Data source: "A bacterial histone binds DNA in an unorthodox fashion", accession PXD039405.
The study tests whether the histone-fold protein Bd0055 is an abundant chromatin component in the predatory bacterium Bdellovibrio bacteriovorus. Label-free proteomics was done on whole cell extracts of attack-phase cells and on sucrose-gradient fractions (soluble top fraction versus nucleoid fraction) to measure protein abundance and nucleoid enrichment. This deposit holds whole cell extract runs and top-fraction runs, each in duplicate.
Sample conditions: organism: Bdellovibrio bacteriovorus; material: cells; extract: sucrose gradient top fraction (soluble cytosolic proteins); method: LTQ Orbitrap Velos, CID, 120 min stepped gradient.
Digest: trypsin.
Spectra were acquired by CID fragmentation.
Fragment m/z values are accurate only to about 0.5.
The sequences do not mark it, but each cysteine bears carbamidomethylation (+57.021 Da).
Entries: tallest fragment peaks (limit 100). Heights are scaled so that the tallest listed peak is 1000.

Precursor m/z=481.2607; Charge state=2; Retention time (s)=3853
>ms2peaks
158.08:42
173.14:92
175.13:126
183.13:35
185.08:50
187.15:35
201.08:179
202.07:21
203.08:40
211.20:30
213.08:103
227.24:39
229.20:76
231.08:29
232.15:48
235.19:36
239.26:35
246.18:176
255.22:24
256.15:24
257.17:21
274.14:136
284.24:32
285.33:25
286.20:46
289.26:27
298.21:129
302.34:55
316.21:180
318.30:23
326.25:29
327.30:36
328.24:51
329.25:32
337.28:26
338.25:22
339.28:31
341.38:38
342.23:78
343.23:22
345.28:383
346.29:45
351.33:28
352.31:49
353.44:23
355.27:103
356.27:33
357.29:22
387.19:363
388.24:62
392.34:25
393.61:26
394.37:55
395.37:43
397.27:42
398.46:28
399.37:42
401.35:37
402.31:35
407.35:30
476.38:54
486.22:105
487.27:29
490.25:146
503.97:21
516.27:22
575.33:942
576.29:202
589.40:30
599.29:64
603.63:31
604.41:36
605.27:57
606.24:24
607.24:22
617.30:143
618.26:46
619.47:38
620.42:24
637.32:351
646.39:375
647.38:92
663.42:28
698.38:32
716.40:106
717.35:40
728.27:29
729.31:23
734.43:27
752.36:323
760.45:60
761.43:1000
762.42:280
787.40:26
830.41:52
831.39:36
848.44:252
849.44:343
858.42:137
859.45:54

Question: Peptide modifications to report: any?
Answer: No, none to report.

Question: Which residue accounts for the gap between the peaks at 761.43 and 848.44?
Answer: Spacing 87.01 -> serine (S), residue mass 87.03.

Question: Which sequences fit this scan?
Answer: LSDAVMVAR
Est. probability: 99%
Alternatives: none in contention

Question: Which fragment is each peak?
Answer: {"y1-NH3": 158.08, "a2": 173.14, "y1": 175.13, "b2-H2O": 183.13, "b2": 201.08, "y2": 246.18, "b3-H2O": 298.21, "b3": 316.21, "y3-NH3": 328.24, "y3": 345.28, "b4": 387.19, "b4 isotope": 388.24, "y4": 476.38, "b5": 486.22, "b5 isotope": 487.27, "y5": 575.33, "y5 isotope": 576.29, "b6-H2O": 599.29, "b6": 617.30, "b6 isotope": 618.26, "y6": 646.39, "y6 isotope": 647.38, "b7-H2O": 698.38, "b7": 716.40, "b7 isotope": 717.35, "y7": 761.43, "y7 isotope": 762.42, "b8": 787.40, "y8-H2O": 830.41, "y8": 848.44}

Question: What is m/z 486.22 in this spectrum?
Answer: The identity of the m/z 486.22 peak is b5: the first 5 residues (LSDAV), charge 1+.

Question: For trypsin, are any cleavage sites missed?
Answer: No, none.

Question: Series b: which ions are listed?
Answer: b2, b3, b4, b5, b6, b7 and b8.

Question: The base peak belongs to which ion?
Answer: That peak, m/z 761.43, is y7: the last 7 residues (DAVMVAR), charge 1+.